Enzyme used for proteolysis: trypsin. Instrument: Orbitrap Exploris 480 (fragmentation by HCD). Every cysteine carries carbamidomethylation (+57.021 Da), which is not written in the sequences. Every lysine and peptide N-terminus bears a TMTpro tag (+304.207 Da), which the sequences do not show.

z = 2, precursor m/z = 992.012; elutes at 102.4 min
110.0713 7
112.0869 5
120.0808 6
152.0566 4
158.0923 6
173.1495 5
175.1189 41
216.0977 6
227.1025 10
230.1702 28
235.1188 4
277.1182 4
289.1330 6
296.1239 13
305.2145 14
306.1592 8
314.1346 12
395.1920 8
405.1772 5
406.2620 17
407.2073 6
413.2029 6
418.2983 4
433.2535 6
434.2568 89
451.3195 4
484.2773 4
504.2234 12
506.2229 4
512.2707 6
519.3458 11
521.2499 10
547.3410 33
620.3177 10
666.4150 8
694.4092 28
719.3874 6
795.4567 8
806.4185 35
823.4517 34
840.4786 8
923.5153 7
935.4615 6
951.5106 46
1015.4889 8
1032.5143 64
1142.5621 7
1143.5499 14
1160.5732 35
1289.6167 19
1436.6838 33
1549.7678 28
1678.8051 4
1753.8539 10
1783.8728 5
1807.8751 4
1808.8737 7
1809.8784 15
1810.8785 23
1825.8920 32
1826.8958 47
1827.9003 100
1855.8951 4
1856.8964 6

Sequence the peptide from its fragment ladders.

From precursor m/z 992.012 and charge 2+, the neutral mass comes to 1982.009 Da.

y series, C-terminal residue first, counted from water plus a proton (19.018):
y1 175.1189: +156.1011 = R
y2 306.1592: +131.0403 = M
y3 407.2073: +101.0481 = T
y4 521.2499: +114.0426 = N
y5 620.3177: +99.0678 = V
y6 719.3874: +99.0697 = V
y7 806.4185: +87.0311 = S
y8 935.4615: +129.0430 = E
y9 1032.5143: +97.0528 = P
y10 1160.5732: +128.0589 = Q
y11 1289.6167: +129.0435 = E
y12 1436.6838: +147.0671 = F
y13 1549.7678: +113.0840 = L/I
The last y ion falls 433.25 short of MH+, which corresponds to E with the terminal +304.21

b series | from N-terminus | start H+ (1.007):
b1 434.2568: +433.2495 = E with the terminal +304.21
b2 547.3410: +113.0842 = L/I
b3 694.4092: +147.0682 = F
b4 823.4517: +129.0425 = E
b5 951.5106: +128.0589 = Q

EIFEQPESVVNTMR matches; calculated mass 1982.010 Da. Telling L from I takes more than these masses.

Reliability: high, 99%
Assigned peaks: imm R-NH3 at 112.09; imm F at 120.08; y1-NH3+ at 158.09; y1+ at 175.12; int NT at 216.10; int PE at 227.10; int FE at 277.12; y2-NH3+ at 289.13; int PES-H2O at 296.12; intact tag at 305.21; y2+ at 306.16; int PES at 314.13; int FEQ at 405.18; a1+ at 406.26; y3+ at 407.21; int PESV at 413.20; b1+ at 434.26; y4-NH3+ at 504.22; int PESVV at 512.27; a2+ at 519.35; y4+ at 521.25; b2+ at 547.34; y5+ at 620.32; a3+ at 666.42; b3+ at 694.41; y6+ at 719.39; a4+ at 795.46; y7+ at 806.42; b4+ at 823.45; a5+ at 923.52; y8+ at 935.46; b5+ at 951.51; y9-NH3+ at 1015.49; y9+ at 1032.51; y10-H2O+ at 1142.56; y10-NH3+ at 1143.55; y10+ at 1160.57; y11+ at 1289.62; y12+ at 1436.68; y13+ at 1549.77